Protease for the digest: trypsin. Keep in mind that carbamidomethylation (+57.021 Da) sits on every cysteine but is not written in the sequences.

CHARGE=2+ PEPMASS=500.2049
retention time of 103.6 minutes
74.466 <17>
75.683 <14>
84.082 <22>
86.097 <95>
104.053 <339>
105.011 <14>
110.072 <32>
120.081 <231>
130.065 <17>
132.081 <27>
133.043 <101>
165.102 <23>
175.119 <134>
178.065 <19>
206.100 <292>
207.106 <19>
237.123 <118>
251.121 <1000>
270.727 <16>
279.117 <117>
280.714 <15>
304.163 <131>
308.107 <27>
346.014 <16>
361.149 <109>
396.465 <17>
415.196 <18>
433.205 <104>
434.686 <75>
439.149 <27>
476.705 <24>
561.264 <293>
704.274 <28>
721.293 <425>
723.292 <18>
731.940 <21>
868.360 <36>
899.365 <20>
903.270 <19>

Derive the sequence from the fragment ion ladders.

The precursor, m/z 500.2049 with charge state 2+, has neutral mass 998.395 Da.

The y ions, taken from the C-terminus, build up from water plus a proton (19.018):
y1 175.119: +156.101 = R
y2 304.163: +129.044 = E
y3 433.205: +129.042 = E
y4 561.264: +128.059 = Q
y5 721.293: +160.029 = C(+57.02)
y6 868.360: +147.067 = F
Delta mass, final y ion to intact peptide (MH+): 131.04 = M

b ions in order from the N-terminus, measured from a proton (1.007):
b2 279.117: +278.110 = a gap consistent with D + Y, or F + M
b3 439.149: +160.032 = C(+57.02)

Peptide: MFCQEER | calculated mass: 998.395 Da.

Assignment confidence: 0.99
Identified fragments:
ion	m/z
a2	251.12
y5	721.29
immonium M	104.05
y4	561.26
immonium F	120.08
y1	175.12
y2	304.16
b2	279.12
y5^2	361.15
y3	433.21
immonium C(cam)	133.04
y6^2	434.69
y6	868.36
y5-NH3	704.27
b3	439.15
internal FC	308.11
y3-H2O	415.20